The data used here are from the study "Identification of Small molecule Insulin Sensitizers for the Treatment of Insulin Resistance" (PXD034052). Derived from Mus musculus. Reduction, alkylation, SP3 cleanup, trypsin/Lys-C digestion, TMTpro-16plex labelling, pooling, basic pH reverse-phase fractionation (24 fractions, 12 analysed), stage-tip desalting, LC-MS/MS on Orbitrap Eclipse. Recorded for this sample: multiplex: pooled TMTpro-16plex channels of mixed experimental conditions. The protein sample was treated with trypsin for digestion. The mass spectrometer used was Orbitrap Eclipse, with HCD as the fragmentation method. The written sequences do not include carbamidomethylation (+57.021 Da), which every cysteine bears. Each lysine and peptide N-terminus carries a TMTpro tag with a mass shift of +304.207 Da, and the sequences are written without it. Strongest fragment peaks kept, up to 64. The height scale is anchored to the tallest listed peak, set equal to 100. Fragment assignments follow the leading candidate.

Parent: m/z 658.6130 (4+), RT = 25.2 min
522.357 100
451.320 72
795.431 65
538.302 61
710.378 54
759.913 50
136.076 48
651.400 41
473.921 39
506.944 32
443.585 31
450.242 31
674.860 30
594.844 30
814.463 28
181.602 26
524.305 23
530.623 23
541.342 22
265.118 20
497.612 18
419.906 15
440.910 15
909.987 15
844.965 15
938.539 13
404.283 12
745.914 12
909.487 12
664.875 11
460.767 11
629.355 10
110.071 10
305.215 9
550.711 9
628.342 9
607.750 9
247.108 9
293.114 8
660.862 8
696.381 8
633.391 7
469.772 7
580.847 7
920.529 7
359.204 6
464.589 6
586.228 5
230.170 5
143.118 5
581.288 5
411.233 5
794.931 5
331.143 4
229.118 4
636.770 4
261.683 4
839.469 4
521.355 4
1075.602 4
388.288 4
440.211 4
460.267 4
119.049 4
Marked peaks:
ion	m/z
imm(H)	110.071
imm(Y)	136.076
internal VE	229.118
y2++	261.683
internal EY-CO	265.118
internal EY	293.114
whole tag	305.215
internal CAV	331.143
b7+++	359.204
b1	404.283
b5-H2O++	411.233
b9+++	450.242
y1	451.320
b6-H2O++	460.767
b6++	469.772
b10+++	473.921
b11+++	506.944
y2	522.357
b12+++	530.623
b7++	538.302
b2	541.342
b8++	594.844
y3-H2O	633.391
y3	651.400
b9++	674.860
b10++	710.378
b11++	759.913
b12++	795.431
y4	814.463
b5	839.469
b13++	844.965
b14++	909.487
b14++ 13C	909.987
b6-H2O	920.529
b6	938.539
b7	1075.602
What it could be: {"VHPNSVHICAVAVEYEAK": 0.99}
Formula: C105[13C]14H189N27[15N]4O33S | Theoretical neutral mass: 2630.4136 Da | Mass error: +3.5 ppm | Share of listed intensity explained: 77% | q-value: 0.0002 | Protein: NADPH--cytochrome P450 reductase (Por, P37040) | Protein's organism: Mus musculus